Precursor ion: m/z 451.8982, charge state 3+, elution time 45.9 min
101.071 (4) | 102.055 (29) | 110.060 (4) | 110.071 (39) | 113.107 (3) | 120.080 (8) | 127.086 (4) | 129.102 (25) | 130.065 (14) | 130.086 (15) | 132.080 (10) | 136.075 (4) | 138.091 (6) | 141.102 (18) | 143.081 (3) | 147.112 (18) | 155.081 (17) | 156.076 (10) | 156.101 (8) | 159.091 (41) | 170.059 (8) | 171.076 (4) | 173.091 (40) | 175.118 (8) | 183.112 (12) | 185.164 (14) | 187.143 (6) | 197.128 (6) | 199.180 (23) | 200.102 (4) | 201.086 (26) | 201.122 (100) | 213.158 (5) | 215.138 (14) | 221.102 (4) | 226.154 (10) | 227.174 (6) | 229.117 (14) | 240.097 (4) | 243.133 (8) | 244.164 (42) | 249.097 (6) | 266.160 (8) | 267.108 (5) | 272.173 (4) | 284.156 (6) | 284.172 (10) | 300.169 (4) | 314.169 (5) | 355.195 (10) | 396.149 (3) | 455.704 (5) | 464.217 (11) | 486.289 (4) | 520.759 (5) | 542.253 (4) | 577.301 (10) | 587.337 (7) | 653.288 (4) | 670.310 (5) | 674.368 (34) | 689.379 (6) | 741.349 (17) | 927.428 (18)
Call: AELIWAQEEHK, probability 0.99
Modified residues: none
Theoretical neutral mass: 1352.6725 Da
Error: +0.2 ppm
Explained intensity: 41%
Bond coverage: 8 of 10
Measured neutral mass: 1352.673 Da
Peaks accounted for: {"159.091": "W immonium", "173.091": "a2", "110.071": "H immonium", "102.055": "E immonium", "201.086": "b2", "129.102": "y1-H2O", "927.428": "y7", "147.112": "y1", "741.349": "y6", "130.086": "y1-NH3", "464.217": "y7++", "284.172": "y2", "577.301": "y9++", "266.160": "y2-H2O", "520.759": "y8++", "314.169": "b3", "455.704": "y7-NH3++", "670.310": "y5", "101.071": "Q immonium", "542.253": "y4", "653.288": "y5-NH3", "396.149": "EEH internal"}

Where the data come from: This sample is of Brugia malayi origin. The sample: material: microfilariae; time: microfilariae; treatment: PNGase F deglycosylation in 18O water; extract: total tryptic peptides (no enrichment). Protease for the digest: trypsin. How were the spectra acquired? On Q Exactive, using HCD.